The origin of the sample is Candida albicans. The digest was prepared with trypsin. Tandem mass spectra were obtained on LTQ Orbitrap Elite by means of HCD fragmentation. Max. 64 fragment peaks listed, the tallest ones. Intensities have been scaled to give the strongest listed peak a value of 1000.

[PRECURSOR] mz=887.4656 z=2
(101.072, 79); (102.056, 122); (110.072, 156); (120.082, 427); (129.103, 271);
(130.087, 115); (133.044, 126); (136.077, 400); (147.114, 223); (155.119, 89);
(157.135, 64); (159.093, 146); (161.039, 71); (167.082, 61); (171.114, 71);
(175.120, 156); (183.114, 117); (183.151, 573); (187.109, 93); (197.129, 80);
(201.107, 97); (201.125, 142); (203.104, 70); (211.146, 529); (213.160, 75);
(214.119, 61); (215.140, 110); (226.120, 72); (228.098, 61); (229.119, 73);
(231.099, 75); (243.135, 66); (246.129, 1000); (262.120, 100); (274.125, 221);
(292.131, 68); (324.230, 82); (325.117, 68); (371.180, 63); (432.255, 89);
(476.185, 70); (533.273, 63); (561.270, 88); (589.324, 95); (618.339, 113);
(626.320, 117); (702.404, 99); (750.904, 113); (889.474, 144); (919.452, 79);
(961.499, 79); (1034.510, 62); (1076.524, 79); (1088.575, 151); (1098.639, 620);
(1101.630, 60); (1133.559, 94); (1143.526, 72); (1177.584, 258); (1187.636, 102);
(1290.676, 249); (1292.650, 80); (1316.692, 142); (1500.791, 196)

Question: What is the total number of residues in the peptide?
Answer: Residue count: 15.

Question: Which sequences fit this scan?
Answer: C(cam)IPIITDC(cam)VIAELEK
Assignment confidence: very strong

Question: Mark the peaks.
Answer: a2 246.129 | y1-H2O 129.103 | y10 1177.584 | y11 1290.676 | y1 147.114 | b2 274.125 | y13 1500.791 | a1 133.044 | E immonium 102.056 | y1-NH3 130.087 | y13++ 750.904 | y6 702.404 | y5 589.324 | IPI internal 324.230 | y9 1076.524 | y8 961.499 | TDC(cam)V internal 476.185 | b3 371.180